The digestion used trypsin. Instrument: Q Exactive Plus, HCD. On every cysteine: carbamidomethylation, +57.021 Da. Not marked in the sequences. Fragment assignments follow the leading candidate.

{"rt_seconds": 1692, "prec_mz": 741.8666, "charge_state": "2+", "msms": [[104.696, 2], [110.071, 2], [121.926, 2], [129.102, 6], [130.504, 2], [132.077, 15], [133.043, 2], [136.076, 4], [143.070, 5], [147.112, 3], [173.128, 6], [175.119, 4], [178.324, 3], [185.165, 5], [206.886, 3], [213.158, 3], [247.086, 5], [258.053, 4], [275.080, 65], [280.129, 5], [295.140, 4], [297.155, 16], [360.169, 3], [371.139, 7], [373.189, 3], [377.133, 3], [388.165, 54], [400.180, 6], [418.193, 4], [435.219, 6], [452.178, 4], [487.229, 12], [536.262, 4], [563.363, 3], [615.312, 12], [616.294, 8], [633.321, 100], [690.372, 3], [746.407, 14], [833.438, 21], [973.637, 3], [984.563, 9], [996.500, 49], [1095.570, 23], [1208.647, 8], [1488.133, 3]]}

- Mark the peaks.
  129.102,y1-H2O
133.043,immonium C(cam)
136.076,immonium Y
147.112,y1
185.165,int. LV-CO
213.158,int. LV
247.086,a2
258.053,b2-NH3
275.080,b2
360.169,a3
371.139,b3-NH3
373.189,int. CLV
388.165,b3
400.180,int. PTNS
418.193,y4-NH3
435.219,y4
487.229,b4
536.262,y5
615.312,y6-H2O
616.294,y6-NH3
633.321,y6
746.407,y7
833.438,y8
996.500,y9
1095.570,y10
1208.647,y11

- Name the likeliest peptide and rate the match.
  NCLVYSIPTNSSK (confidence 99%)

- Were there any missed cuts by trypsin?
  No missed cleavages.

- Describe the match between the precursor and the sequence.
  Calc. m/z 741.8665, error +0.1 ppm.

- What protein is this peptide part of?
  Centromere/kinetochore protein zw10 homolog (ZW10, O43264), residues 345 to 357.